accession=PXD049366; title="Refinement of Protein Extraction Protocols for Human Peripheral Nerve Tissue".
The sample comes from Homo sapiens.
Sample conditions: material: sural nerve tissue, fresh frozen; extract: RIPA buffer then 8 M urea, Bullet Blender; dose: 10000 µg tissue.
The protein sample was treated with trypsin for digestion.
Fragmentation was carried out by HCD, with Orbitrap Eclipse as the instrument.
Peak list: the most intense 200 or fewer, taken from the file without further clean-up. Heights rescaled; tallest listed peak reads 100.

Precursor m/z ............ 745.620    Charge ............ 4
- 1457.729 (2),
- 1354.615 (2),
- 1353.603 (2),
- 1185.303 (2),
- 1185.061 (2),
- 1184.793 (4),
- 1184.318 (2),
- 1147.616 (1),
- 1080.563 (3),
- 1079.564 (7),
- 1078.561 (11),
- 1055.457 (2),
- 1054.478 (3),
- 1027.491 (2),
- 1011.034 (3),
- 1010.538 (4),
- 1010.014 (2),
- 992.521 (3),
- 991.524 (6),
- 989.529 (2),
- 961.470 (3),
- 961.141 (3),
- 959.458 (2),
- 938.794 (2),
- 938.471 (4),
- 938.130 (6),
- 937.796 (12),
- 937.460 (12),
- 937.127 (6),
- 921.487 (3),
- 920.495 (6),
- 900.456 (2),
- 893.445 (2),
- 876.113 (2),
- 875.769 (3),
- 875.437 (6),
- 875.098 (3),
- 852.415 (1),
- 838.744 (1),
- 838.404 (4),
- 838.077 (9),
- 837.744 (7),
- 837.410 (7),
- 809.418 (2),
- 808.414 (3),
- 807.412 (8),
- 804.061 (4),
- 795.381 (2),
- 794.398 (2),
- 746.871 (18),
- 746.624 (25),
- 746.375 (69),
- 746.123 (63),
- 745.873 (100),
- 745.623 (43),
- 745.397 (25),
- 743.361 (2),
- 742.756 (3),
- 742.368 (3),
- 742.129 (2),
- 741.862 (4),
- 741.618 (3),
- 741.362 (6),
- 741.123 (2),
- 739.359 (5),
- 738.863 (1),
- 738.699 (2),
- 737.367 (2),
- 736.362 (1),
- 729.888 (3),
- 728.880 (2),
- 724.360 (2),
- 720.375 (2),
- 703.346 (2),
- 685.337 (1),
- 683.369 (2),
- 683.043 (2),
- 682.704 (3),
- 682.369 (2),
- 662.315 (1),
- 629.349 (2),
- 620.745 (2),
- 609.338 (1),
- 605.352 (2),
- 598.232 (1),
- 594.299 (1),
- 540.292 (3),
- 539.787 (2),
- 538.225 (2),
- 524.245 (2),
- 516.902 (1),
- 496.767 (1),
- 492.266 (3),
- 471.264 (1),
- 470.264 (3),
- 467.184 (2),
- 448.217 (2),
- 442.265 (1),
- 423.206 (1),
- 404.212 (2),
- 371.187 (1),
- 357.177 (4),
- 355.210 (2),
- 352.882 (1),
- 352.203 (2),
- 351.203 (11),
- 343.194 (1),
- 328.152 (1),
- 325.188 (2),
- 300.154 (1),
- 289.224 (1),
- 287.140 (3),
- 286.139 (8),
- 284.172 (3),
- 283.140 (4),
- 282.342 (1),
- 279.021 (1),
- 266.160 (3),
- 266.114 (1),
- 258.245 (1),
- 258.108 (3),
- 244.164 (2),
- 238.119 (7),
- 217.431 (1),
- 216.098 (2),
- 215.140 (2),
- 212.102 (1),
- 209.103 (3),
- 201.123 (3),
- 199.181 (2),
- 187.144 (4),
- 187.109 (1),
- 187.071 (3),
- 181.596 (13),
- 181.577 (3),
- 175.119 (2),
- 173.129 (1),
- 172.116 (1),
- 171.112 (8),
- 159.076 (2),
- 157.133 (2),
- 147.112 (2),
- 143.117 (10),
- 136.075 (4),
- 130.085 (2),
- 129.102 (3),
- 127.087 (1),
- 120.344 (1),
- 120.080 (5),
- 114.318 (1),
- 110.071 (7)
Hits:
#1 VADALTNAVAHVDDMPN[Ammonia-loss]ALSALSDLHAHK - 70%
#2 another sequence or form - 30%
Peak labels:
imm(H): 110.071
y1-H2O: 129.102
y1-NH3: 130.085
a2: 143.117
y1: 147.112
b2: 171.112
b2 isotope: 172.116
internal ADA: 258.108
internal PN[Ammonia-loss]A: 266.114
y2-H2O: 266.160
y2: 284.172
b3: 286.139
b3 isotope: 287.140
internal DAL: 300.154
y3: 355.210
b4: 357.177
y7 2+: 404.212
a5: 442.265
b5: 470.264
b5 isotope: 471.264
y4: 492.266
y10 2+: 539.787
y5: 605.352
y19 3+: 685.337
y6-NH3: 703.346
y6: 720.375
y14 2+: 728.880
b8-NH3: 739.359
prec-H2O 4+: 741.123
prec-NH3 4+: 741.362
prec-NH3 4+ isotope: 741.618
prec-NH3 4+ 2nd isotope: 741.862
prec 4+: 745.623
prec 4+ isotope: 745.873
prec 4+ 2nd isotope: 746.123
prec 4+ 3rd isotope: 746.375
y15 2+: 794.398
y7: 807.412
y7 isotope: 808.414
y7 2nd isotope: 809.418
y24 3+: 837.410
y24 3+ isotope: 837.744
y24 3+ 2nd isotope: 838.077
y24 3+ 3rd isotope: 838.404
y25 3+: 875.098
y25 3+ isotope: 875.437
y25 3+ 2nd isotope: 875.769
y8: 920.495
y27 3+: 937.127
y27 3+ isotope: 937.460
y27 3+ 2nd isotope: 937.796
y27 3+ 3rd isotope: 938.130
y9: 991.524
y9 isotope: 992.521
y19 2+: 1027.491
y20-NH3 2+: 1054.478
y10: 1078.561
y10 isotope: 1079.564
y10 2nd isotope: 1080.563